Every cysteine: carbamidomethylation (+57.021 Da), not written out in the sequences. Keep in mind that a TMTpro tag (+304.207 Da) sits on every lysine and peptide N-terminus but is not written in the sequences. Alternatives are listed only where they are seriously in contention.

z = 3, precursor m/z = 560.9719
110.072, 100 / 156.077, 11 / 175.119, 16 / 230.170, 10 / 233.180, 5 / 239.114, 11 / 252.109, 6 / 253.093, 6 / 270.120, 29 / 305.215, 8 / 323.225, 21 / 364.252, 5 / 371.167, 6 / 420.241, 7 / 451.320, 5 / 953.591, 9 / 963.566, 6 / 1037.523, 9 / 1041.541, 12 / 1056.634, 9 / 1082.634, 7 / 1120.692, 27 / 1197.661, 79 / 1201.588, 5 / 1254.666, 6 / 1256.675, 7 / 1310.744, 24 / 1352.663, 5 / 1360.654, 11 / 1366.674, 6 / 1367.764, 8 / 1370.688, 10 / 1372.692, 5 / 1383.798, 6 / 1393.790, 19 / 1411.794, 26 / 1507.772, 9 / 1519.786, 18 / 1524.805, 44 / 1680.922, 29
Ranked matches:
1. DTKEDITHN, probability 0.99
Modified residues: only the fixed ones
Monoisotopic mass: 1679.8976 Da
Explained intensity: 53%
Backbone bonds with an ion: 6 of 8
Taxon: Python bivittatus
Precursor neutral mass: 1679.894 Da
Order not fixed by the main ion series: T2-K3, H8-N9
Fragment ions:
110.072, 100 <imm(H)> / 156.077, 11 <?> / 175.119, 16 <?> / 230.170, 10 <?> / 233.180, 5 <?> / 239.114, 11 <int. TH> / 252.109, 6 <y2-H2O> / 253.093, 6 <y2-NH3> / 270.120, 29 <y2> / 305.215, 8 <intact tag> / 323.225, 21 <?> / 364.252, 5 <?> / 371.167, 6 <y3> / 420.241, 7 <b1> / 451.320, 5 <?> / 953.591, 9 <b3> / 963.566, 6 <?> / 1037.523, 9 <?> / 1041.541, 12 <?> / 1056.634, 9 <?> / 1082.634, 7 <b4> / 1120.692, 27 <?> / 1197.661, 79 <b5> / 1201.588, 5 <?> / 1254.666, 6 <?> / 1256.675, 7 <?> / 1310.744, 24 <b6> / 1352.663, 5 <?> / 1360.654, 11 <?> / 1366.674, 6 <?> / 1367.764, 8 <?> / 1370.688, 10 <?> / 1372.692, 5 <?> / 1383.798, 6 <a7> / 1393.790, 19 <b7-H2O> / 1411.794, 26 <b7> / 1507.772, 9 <?> / 1519.786, 18 <?> / 1524.805, 44 <?> / 1680.922, 29 <?>

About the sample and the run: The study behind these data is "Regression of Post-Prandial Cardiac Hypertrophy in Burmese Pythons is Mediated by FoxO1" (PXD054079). Derived from Python bivittatus. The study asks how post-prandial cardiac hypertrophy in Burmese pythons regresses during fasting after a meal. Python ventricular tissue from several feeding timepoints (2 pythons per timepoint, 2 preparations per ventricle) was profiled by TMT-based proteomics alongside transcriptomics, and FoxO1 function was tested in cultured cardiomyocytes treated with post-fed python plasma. Experimental condition: material: heart ventricle tissue; mixed: pooled feeding timepoints (TMT multiplex). Protein digestion was performed with trypsin. Instrument | Q Exactive HF-X. Charge deconvolution was applied to those fragments whose charge was readable.